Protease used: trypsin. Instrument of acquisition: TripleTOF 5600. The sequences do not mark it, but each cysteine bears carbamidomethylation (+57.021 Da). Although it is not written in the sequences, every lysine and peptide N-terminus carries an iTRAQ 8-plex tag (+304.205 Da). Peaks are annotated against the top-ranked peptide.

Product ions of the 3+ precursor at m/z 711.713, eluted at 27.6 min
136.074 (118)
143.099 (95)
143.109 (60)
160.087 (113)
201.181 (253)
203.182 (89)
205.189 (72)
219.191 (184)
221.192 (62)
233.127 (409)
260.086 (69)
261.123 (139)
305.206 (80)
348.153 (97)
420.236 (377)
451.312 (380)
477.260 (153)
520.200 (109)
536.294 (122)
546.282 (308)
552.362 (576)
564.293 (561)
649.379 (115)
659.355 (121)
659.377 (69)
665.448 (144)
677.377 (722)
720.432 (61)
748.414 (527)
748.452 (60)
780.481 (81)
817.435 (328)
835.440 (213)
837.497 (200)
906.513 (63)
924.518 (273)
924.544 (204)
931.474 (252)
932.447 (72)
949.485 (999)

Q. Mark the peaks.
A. 451.312: y1 | 552.362: y2 | 665.448: y3 | 780.481: y4 | 837.497: y5 | 924.518: y6 | 420.236: b1 | 477.260: b2 | 564.293: b3 | 677.377: b4 | 748.414: b5 | 835.440: b6 | 949.485: b7 | 906.513: y6-18 | 546.282: b3-18 | 817.435: b6-18 | 931.474: b7-18 | 932.447: b7-17 | 536.294: a3 | 649.379: a4 | 233.127: internal PY-28 | 260.086: internal SGD | 261.123: internal PY | 348.153: internal PYS | 520.200: internal PYSGD | 136.074: imm Y

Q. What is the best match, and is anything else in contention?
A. {"DGSLASNPYSGDLTK": "99%"}

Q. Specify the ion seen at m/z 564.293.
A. mz=564.293; ion=b3; description=the first 3 residues (DGS), charge 1+

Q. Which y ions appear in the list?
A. y1, y2, y3, y4, y5 and y6.

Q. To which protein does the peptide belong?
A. Ubiquitin-associated protein 2-like (Ubap2l, Q80X50), residues 870 to 884 (other genes whose proteins hold it: 1).